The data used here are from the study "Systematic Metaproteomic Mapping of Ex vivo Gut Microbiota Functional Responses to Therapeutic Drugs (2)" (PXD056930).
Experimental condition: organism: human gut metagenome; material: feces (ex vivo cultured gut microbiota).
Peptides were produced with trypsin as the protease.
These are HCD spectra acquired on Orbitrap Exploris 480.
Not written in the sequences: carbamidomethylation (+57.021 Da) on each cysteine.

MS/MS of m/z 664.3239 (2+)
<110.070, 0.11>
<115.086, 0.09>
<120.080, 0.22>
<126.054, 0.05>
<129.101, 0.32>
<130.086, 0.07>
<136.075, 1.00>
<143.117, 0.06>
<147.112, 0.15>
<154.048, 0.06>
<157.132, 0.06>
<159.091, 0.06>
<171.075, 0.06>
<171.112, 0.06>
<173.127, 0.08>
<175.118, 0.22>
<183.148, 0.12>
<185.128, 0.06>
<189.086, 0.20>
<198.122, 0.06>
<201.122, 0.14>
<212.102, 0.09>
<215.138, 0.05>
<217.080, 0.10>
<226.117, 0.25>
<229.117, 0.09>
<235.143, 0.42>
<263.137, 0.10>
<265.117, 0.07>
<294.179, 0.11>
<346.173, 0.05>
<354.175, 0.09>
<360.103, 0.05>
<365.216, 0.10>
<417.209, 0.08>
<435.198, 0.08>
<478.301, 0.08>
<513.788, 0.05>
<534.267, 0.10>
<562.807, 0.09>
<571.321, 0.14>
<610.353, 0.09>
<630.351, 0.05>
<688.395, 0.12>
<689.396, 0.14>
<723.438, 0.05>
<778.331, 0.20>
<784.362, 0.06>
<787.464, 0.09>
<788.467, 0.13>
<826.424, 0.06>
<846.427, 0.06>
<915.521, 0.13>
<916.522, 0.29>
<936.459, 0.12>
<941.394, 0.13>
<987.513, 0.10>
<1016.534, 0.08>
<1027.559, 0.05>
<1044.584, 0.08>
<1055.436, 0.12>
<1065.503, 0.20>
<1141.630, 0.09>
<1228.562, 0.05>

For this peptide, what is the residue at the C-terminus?
K (lysine).

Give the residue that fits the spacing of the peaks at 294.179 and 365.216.
The residue mass of alanine (A) is 71.037, which matches the gap of 71.037.

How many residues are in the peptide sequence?
11 amino acid residues.

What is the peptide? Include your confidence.
VYEDDEVLAFK 99%

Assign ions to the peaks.
120.080 imm(F), 129.101 y1-H2O, 130.086 y1-NH3, 136.075 imm(Y), 147.112 y1, 235.143 a2, 263.137 b2, 294.179 y2, 360.103 internal-EDD, 365.216 y3, 478.301 y4, 688.395 y6-H2O, 936.459 y8, 1065.503 y9, 1228.562 y10

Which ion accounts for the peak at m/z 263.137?
At m/z 263.137 the ion is b2, which denotes the first 2 residues (VY), charge 1+.